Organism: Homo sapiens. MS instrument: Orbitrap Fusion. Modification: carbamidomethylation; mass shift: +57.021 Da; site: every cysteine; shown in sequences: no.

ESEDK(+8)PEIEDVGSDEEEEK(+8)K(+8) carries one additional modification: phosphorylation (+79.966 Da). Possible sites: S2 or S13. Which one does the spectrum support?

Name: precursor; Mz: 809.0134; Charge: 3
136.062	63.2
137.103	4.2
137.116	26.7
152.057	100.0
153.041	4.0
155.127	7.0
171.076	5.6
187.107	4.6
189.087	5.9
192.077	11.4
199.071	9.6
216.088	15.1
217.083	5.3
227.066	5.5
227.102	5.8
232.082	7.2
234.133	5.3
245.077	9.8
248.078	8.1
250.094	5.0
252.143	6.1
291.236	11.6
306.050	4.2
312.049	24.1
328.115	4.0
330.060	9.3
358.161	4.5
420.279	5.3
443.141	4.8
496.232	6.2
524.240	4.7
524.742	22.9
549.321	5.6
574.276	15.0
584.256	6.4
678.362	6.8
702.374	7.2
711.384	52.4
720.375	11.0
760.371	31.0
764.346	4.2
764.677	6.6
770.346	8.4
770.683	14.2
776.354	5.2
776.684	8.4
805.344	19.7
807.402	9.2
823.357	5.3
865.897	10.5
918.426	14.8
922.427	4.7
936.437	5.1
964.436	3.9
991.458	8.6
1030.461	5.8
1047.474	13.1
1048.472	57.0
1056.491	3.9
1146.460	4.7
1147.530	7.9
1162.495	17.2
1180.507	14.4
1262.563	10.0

What is seen for b2 at 217.083, b7 at 823.357 and b10 at 1180.507 fits S13 and does not fit S2. S13 is the modified position, so the peptide reads ESEDK(+8)PEIEDVGS(ph)DEEEEK(+8)K(+8).

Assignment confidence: confident
What each peak is:
ion	m/z
b9-NH3	1048.472
y1-H2O	137.116
b9-NH3++	524.742
b7-H2O	805.344
b10-H2O	1162.495
y10-H3PO4++	574.276
b8-H2O	918.426
b10	1180.507
b9-H2O	1047.474
y2	291.236
y15-H3PO4++	865.897
b11-NH3	1262.563
b2-H2O	199.071
y6	807.402
y8-H3PO4	991.458
p-H3PO4+++ isotope	776.684
y10-H3PO4	1147.530
y1	155.127
y5	678.362
int PEIED	584.256
y8-H3PO4++	496.232
a2	189.087
y4	549.321
y3	420.279
b7	823.357
b2	217.083
p-H3PO4+++	776.354
b8	936.437
b4-H2O	443.141
y7	922.427
y9	1146.460
b9-H2O++	524.240
int IED	358.161
b3-H2O	328.115